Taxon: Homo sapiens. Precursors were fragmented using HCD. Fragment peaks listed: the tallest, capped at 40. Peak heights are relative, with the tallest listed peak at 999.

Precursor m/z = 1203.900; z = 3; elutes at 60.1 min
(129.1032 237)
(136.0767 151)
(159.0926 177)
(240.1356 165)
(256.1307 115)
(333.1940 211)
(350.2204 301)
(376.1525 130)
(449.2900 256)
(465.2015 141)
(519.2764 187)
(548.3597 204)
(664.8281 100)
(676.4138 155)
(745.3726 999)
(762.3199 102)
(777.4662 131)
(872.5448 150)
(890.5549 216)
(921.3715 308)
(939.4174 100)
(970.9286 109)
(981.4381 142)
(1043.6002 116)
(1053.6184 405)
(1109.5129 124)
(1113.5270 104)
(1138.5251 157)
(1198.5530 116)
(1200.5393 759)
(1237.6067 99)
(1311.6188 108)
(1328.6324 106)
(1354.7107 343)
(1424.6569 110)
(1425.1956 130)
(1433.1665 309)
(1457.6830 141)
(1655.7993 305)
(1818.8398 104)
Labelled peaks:
| m/z | ion |
|---|---|
| 333.1940 | y2 +WK |
| 519.2764 | y3 +W |
| 745.3726 | y5 +PE |
| 1200.5393 | y9 |
| 1328.6324 | y10 +K |
| 664.8281 | y10^2 |
| 1457.6830 | y11 +E |
| 1237.6067 | y20^2 |
| 762.3199 | b7 |
| 970.9286 | b17^2 |
| 1433.1665 | b25^2 |
| 129.1032 | y1-H2O |
| 1311.6188 | y10-NH3 |
| 256.1307 | b3-H2O |
| 1424.6569 | b25-NH3^2 |
| 159.0926 | imm W |
Hits: {"SSVTEEELNFEKGETMEVIEKPENDPEWWK": "high, 90%"}
Theoretical neutral mass: 3608.6505 Da | Matched intensity: 46% | Protein: Cytoplasmic protein NCK2 (NCK2, O43639) | Protein positions: 207-236 | Observed mass: 3608.678 Da